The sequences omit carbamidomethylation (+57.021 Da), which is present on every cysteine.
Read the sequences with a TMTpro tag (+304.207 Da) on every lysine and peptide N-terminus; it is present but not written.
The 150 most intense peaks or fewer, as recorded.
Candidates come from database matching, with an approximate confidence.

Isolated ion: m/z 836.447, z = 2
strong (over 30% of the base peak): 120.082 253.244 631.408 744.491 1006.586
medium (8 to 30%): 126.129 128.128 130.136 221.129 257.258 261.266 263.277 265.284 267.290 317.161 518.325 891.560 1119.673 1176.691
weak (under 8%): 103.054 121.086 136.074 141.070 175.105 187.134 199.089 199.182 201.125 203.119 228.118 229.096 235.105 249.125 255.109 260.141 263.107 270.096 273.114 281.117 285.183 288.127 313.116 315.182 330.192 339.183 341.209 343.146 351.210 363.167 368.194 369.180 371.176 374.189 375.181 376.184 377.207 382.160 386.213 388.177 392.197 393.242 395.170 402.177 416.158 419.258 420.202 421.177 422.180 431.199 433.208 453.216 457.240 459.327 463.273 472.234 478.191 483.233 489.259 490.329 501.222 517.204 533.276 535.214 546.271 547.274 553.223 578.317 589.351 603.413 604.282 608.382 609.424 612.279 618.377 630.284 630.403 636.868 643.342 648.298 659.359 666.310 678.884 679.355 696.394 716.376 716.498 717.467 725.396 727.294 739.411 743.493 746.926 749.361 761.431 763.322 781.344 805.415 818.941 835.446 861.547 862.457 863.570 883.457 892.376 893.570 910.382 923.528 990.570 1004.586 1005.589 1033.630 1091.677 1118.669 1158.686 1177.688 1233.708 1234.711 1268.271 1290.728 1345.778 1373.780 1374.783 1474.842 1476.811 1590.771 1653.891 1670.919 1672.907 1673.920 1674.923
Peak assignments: 382.160 (y3), 553.223 (y6), 666.310 (y7), 419.258 (b1), 518.325 (b2), 631.408 (b3), 744.491 (b4), 891.560 (b5), 1006.586 (b6), 1119.673 (b7), 1176.691 (b8), 1233.708 (b9), 1290.728 (b10), 478.191 (y5-H2O), 535.214 (y6-H2O), 648.298 (y7-H2O), 763.322 (y8-H2O), 1158.686 (b8-H2O), 1373.780 (b11-H2O), 490.329 (a2), 603.413 (a3), 716.498 (a4), 863.570 (a5), 1091.677 (a7), 221.129 (TF-CO internal), 249.125 (TF internal), 363.167 (GGTF internal), 376.184 (IFD internal), 433.208 (FDLG internal), 120.082 (immonium F), 126.129 (reporter), 128.128 (reporter), 130.136 (reporter), 121.086 (immonium F M+1), 1177.688 (b8 M+1), 1234.711 (b9 M+1), 1374.783 (b11-H2O M+1)
Assignment: NVLIFDLGGGTFD
P(correct): 0.99
Molecular formula: C71[13C]7H119N15[15N]2O23; Monoisotopic mass: 1670.8840 Da; Bond coverage: 10 of 12; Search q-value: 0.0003; Measured neutral mass: 1670.879 Da; Termini: one end was not made by the enzyme

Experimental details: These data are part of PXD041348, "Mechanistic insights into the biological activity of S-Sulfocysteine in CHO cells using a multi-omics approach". Species sampled: Cricetulus griseus. Sample details: run type: fraction series; strain: CHO-K1 GS; material: cells; extract: tryptic peptides, high pH reversed-phase fraction; fraction: fraction 3. Protease used: trypsin. Acquisition instrument: timsTOF Pro.